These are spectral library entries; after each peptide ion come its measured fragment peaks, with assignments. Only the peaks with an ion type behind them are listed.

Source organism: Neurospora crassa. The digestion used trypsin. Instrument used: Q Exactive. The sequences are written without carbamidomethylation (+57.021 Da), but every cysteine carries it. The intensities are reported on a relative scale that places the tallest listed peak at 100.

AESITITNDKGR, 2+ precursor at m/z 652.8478
102.0560 12 imm E / 112.0870 12 imm R-NH3 / 158.0920 22 y1-NH3 / 173.0920 35 a2 / 175.1190 100 y1
201.0870 63 b2 / 232.1420 11 y2 / 270.1090 43 b3-H2O / 288.1190 38 b3 / 301.1530 16 internal DKG
331.1250 18 internal TND / 358.1740 21 internal NDK / 360.2370 45 y3 / 589.3120 16 y5 / 690.3520 66 y6
803.4380 42 y7 / 904.4860 78 y8 / 1104.5980 13 y10
Probability: 99%